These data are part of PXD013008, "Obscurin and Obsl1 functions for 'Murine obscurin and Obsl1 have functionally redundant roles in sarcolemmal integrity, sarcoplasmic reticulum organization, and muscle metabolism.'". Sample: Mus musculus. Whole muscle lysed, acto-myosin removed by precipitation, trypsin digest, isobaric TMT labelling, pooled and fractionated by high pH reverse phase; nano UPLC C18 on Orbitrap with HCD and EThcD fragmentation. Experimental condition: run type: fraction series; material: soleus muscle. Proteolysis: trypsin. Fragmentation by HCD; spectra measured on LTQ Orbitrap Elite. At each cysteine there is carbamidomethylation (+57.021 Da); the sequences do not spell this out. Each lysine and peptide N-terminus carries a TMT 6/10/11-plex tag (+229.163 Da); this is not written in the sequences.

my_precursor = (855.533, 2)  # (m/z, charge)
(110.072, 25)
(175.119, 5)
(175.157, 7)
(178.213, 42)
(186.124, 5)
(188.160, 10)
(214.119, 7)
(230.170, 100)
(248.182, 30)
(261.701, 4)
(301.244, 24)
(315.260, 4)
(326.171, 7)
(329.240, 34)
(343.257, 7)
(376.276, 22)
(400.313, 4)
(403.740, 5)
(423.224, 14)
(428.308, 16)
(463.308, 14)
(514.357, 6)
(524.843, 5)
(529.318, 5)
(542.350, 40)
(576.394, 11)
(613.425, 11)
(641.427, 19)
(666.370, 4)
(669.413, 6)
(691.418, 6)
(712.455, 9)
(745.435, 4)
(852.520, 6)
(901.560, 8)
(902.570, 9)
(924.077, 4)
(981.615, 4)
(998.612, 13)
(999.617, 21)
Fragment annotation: 376.28 = y1 +K, 463.31 = y2 +S, 576.39 = y3 +L, 691.42 = y4 +D, 901.56 = y6 +PL, 998.61 = y7 +P, 329.24 = b1 +V, 428.31 = b2 +V, 542.35 = b3 +N, 641.43 = b4 +V, 712.46 = b5 +A, 301.24 = a1, 400.31 = a2, 514.36 = a3, 613.43 = a4, 326.17 = internal PLD, 423.22 = internal PPLD, 230.17 = whole tag
What it could be:
* VVNVAPPLDLSK | 0.99
Mods: only the fixed ones
Elemental formula: C73[13C]8H138N16[15N]2O21
Bonds covered: 10 of 11
Species: Mus musculus
Residues the ladder does not order: P7-L8